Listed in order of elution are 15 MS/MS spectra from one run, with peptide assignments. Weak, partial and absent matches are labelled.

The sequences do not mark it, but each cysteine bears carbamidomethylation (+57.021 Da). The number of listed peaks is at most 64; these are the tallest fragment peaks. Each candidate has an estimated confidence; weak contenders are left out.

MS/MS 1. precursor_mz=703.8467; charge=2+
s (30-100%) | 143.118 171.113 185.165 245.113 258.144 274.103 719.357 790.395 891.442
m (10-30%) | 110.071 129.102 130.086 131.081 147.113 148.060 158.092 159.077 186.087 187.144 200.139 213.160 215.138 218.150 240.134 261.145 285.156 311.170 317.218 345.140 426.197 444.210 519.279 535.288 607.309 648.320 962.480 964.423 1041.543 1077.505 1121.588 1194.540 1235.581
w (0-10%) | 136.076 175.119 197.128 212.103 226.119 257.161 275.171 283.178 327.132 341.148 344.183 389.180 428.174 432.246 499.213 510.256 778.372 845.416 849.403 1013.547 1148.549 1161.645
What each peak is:
129.102	y1-18
130.086	y1-17
136.076	imm(Y)
147.113	y1
185.165	a2
213.160	b2
257.161	y2-18
258.144	y2-17
275.171	y2
535.288	y4
778.372	y6
849.403	y7
1194.540	y11
ID: VLGSSNAENPYQK [almost certain, 99%]
Backbone bonds with an ion: 6 of 12
Residues whose order the peaks leave open: V1-L2, G3-N6, E8-N9, P10-Y11

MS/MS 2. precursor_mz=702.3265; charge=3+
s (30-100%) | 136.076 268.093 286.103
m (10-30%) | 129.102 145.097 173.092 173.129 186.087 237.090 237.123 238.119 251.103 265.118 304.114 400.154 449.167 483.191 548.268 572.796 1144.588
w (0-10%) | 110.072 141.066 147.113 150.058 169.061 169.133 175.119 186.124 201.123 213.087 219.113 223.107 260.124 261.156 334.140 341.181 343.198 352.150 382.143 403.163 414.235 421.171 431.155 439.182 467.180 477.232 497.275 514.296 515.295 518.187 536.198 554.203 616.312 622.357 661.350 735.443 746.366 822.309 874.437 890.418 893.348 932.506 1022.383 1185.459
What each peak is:
129.102	y1-18
136.076	imm(Y)
147.113	y1
169.061	b2-17
186.087	b2
223.107	y4-18^2
261.156	y2
822.309	y7
893.348	y8
1022.383	y9
1185.459	y10
ID: ANPDKPALIYEADDESDNK [highly likely, 90%]
Backbone bonds with an ion: 7 of 18
Residues whose order the peaks leave open: A1-N2, P3-I9, D13-D17

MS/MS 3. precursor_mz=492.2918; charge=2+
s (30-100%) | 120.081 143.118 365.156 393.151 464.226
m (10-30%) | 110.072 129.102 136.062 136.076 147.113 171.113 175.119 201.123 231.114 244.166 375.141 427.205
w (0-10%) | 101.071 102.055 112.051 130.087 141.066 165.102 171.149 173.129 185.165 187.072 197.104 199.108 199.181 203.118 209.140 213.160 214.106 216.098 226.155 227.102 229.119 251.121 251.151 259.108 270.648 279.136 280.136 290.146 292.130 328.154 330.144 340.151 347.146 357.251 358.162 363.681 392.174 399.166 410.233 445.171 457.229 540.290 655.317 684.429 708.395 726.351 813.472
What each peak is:
102.055	imm(E)
129.102	y1-18
130.087	y1-17
143.118	a2
147.113	y1
171.113	b2
226.155	y2-18
244.166	y2
357.251	y3
684.429	y6
813.472	y7
ID: AVEEVVLPK [more likely than not, 75%]

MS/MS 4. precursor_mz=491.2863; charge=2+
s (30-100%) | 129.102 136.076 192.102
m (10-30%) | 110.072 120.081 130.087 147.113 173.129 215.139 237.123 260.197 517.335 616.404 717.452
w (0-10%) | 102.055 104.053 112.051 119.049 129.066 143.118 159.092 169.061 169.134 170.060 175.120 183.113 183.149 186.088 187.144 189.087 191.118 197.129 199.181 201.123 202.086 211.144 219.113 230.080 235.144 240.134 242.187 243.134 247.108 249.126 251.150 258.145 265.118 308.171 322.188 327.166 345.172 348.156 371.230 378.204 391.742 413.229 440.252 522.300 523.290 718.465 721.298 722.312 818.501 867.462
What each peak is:
129.102	y1-18
130.087	y1-17
136.076	imm(Y)
147.113	y1
173.129	int. TV-28
183.113	int. TV-18
201.123	int. TV
237.123	a2
240.134	int. TVG-18
242.187	y2-18
247.108	b2-18
258.145	int. TVG
260.197	y2
265.118	b2
348.156	b3-18
371.230	int. GSIL
517.335	y5
616.404	y6
717.452	y7
818.501	y8
ID: YTTVGSILK [almost certain, 99%]
Backbone bonds with an ion: 6 of 8
Residues whose order the peaks leave open: G5-I7

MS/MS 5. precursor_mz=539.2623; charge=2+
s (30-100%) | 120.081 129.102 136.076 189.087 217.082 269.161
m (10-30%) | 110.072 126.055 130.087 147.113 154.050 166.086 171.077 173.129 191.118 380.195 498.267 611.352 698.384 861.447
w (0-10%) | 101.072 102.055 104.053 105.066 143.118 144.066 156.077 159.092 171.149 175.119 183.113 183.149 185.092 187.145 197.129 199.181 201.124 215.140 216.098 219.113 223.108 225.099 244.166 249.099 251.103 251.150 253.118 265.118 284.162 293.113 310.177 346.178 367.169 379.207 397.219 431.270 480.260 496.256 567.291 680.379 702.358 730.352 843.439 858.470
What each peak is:
101.072	imm(Q)
102.055	imm(E)
110.072	imm(H)
136.076	imm(Y)
173.129	int. SL-28
183.113	int. SL-18
187.145	int. LT-28
189.087	a2
197.129	int. LT-18
201.124	int. SL
215.140	int. LT
217.082	b2
223.108	int. YS-28
251.103	int. YS
251.150	y2-18
265.118	int. EY-28
269.161	y2
293.113	int. EY
379.207	y3-18
380.195	y3-17
397.219	y3
480.260	y4-18
498.267	y4
611.352	y5
680.379	y6-18
698.384	y6
843.439	y7-18
861.447	y7
ID: SEYSLTQHL [almost certain, 99%]
Backbone bonds with an ion: 6 of 8
Residues whose order the peaks leave open: S1-E2, H8-L9

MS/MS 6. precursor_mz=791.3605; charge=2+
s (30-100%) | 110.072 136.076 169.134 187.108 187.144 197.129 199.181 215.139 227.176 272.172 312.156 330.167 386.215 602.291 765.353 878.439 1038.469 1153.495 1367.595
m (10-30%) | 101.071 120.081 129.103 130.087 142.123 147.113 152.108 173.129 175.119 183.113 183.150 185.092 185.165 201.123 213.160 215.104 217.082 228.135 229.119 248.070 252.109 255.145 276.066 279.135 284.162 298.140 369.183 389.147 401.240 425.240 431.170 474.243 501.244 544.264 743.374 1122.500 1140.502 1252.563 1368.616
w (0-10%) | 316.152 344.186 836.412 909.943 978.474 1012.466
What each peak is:
136.076	imm(Y)
175.119	y1
187.108	int. DV-28
187.144	a2
197.129	b2-18
215.104	int. DV
215.139	b2
217.082	int. TD
248.070	int. DC-28
255.145	y2-17
272.172	y2
276.066	int. DC
298.140	int. TDV-18
312.156	b3-18
316.152	int. TDV
330.167	b3
386.215	y3
389.147	int. DCL
501.244	y4
544.264	b5
602.291	y5
765.353	y6
878.439	y7
1038.469	y8
1153.495	y9
1252.563	y10
1367.595	y11
ID: LTDVDCLYTDNPR [almost certain, 99%]
Backbone bonds with an ion: 11 of 12
Residues whose order the peaks leave open: L1-T2

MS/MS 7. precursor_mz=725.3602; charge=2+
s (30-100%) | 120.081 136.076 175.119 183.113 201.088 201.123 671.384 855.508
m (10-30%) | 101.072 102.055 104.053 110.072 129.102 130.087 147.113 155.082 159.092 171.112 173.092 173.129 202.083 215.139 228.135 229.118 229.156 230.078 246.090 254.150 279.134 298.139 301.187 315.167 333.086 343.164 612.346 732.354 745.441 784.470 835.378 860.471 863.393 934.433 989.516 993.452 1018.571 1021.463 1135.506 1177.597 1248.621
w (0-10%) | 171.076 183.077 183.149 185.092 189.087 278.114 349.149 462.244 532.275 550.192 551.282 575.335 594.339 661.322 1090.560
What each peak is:
104.053	imm(M)
136.076	imm(Y)
175.119	y1
349.149	int. NYA
671.384	y6
784.470	y7
855.508	y8
1018.571	y9
ID: ADMNYAIPANTIR [highly likely, 90%]
Backbone bonds with an ion: 5 of 12
Residues whose order the peaks leave open: A1-N4, P8-I12

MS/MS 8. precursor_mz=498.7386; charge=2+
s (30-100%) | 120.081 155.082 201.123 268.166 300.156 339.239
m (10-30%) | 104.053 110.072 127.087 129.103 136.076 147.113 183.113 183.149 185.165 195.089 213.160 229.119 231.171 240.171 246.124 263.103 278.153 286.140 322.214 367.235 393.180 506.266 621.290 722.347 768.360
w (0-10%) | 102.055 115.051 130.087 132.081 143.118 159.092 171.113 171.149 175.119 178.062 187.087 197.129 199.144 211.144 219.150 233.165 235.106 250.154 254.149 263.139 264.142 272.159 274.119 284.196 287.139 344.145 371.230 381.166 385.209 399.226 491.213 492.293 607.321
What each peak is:
102.055	a1
104.053	imm(M)
120.081	imm(F)
129.103	y1-18
130.087	y1-17
147.113	y1
201.123	a2
229.119	b2
278.153	y2
344.145	int. DID
393.180	y3
491.213	b4
506.266	y4
621.290	y5
768.360	y6
ID: EVFDIDMK [almost certain, 99%]
Backbone bonds with an ion: 6 of 7
Residues whose order the peaks leave open: E1-V2

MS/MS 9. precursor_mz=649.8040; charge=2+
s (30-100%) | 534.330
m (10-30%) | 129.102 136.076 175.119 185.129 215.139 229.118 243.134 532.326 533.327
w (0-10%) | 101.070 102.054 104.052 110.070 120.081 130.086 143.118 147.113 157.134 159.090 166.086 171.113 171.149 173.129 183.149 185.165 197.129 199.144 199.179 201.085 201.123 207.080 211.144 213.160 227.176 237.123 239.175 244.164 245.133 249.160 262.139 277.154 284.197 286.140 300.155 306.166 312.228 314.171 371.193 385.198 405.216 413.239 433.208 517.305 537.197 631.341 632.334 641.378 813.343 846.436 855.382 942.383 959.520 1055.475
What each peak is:
102.054	a1
129.102	y1-18
130.086	y1-17
136.076	imm(Y)
147.113	y1
215.139	a2
243.134	b2
262.139	y2
537.197	y4
813.343	y6
942.383	y7
1055.475	y8
ID: ELIEYLCDDK via the M+1 peak [highly likely, 90%]
Backbone bonds with an ion: 6 of 9
Residues whose order the peaks leave open: E1-L2, Y5-L6, C7-D8

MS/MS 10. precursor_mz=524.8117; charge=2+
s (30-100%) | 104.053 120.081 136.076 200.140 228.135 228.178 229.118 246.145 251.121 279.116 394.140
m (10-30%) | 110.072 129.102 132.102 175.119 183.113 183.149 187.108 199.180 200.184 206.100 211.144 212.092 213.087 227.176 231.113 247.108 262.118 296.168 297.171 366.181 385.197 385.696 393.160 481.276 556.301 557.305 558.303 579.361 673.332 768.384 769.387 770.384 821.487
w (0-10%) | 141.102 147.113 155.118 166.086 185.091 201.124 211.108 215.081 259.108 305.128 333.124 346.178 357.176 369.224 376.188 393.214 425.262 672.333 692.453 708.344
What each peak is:
175.119	y1
200.140	a2
211.108	b2-17
228.135	b2
357.176	b3
369.224	y3
579.361	y5
692.453	y6
821.487	y7
ID: NIELPLPPR [more likely than not, 70%]

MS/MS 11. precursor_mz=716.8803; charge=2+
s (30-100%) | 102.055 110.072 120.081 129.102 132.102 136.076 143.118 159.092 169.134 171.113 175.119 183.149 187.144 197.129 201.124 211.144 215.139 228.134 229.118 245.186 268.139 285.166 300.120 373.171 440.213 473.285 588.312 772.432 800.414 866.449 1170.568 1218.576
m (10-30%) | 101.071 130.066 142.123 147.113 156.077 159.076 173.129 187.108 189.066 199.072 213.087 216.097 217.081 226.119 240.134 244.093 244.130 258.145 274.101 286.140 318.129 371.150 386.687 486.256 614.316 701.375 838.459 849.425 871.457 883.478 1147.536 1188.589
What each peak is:
101.071	imm(Q)
102.055	imm(E)
132.102	y1
226.119	b2-18
244.130	b2
245.186	y2
373.171	b3
486.256	b4
614.316	b5
800.414	b7
871.457	b8
1170.568	b11-18
ID: DKEIQSVASETLI [almost certain, 99%]
Backbone bonds with an ion: 8 of 12
Residues whose order the peaks leave open: D1-K2, S6-V7, S9-T11

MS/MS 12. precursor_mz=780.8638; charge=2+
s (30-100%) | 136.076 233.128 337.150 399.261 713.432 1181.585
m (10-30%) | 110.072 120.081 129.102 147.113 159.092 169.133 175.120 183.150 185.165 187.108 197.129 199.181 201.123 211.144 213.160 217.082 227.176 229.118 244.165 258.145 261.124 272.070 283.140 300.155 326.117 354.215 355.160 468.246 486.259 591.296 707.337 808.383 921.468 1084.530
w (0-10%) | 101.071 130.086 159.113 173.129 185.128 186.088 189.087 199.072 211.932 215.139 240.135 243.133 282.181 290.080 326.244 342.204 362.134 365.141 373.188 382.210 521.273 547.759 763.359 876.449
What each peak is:
129.102	y1-18
130.086	y1-17
136.076	imm(Y)
147.113	y1
159.092	imm(W)
189.087	a2
199.072	b2-18
217.082	b2
362.134	b3-18
521.273	y4
591.296	y10^2
707.337	y6
808.383	y7
921.468	y8
1084.530	y9
1181.585	y10
ID: DTYPYLTGEWSTK [almost certain, 99%]
Backbone bonds with an ion: 8 of 12
Residues whose order the peaks leave open: D1-T2, G8-E9, W10-T12

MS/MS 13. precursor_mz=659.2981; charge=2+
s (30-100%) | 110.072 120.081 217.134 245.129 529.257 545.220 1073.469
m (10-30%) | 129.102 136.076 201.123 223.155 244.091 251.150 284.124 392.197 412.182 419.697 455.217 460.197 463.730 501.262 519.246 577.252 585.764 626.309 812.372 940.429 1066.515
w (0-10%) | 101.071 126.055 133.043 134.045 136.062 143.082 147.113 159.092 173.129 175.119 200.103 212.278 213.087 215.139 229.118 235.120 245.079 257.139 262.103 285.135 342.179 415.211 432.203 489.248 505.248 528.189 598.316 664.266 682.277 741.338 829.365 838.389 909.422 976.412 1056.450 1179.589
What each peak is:
101.071	imm(Q)
110.072	imm(H)
120.081	imm(F)
134.045	y1
200.103	int. AQ
213.087	int. PD
217.134	a2
235.120	int. HP
244.091	y2-18
245.079	y2-17
245.129	b2
257.139	int. FH-28
262.103	y2
284.124	int. PDA
285.135	int. FH
342.179	b3
392.197	int. PFF
412.182	int. PDAQ
432.203	int. FFH
489.248	b4
528.189	y5-17
529.257	int. PFFH
545.220	y5
577.252	y10-17^2
585.764	y10^2
626.309	int. PPFFH
664.266	y6-18
682.277	y6
741.338	int. PFFHPD
976.412	y8
1056.450	y9-17
1073.469	y9
ID: FPPFFHPDAQD [almost certain, 99%]
Backbone bonds with an ion: 8 of 10
Residues whose order the peaks leave open: P7-A9

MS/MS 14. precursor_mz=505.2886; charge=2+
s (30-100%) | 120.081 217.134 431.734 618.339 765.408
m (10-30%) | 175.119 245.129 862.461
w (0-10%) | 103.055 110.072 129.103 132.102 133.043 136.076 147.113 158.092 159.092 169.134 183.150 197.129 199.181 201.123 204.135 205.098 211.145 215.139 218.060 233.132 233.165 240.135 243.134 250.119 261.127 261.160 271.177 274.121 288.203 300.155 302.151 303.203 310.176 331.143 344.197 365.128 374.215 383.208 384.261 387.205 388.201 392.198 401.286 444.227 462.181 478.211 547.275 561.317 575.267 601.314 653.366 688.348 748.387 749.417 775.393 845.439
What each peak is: none made
ID: no confident match

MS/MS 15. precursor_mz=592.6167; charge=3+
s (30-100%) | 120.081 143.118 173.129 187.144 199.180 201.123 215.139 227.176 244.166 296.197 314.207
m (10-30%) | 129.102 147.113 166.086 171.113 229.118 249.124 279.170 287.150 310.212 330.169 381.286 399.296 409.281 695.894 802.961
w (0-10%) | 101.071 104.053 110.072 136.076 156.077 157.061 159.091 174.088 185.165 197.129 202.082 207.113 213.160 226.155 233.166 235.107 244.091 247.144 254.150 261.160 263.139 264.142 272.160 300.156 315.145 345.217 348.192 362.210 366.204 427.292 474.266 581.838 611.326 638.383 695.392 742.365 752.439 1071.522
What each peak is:
101.071	imm(Q)
104.053	imm(M)
110.072	imm(H)
120.081	imm(F)
174.088	a2
202.082	b2
474.266	y4
611.326	y5
742.365	y6
1071.522	y9
ID: NSFDQLTDIMHEIGR [more likely than not, 65%]

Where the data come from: Organism: Saccharomyces cerevisiae. Recorded for this sample: material: affinity-purified protein complexes from cell lysate; medium: YPD rich medium; time: grown to OD600 1.0; extract: anti-FLAG or IgG bead affinity purification, on-bead trypsin digest. The enzyme used for digestion was trypsin. The peptide ions were fragmented by HCD; the mass spectrometer was Q Exactive HF.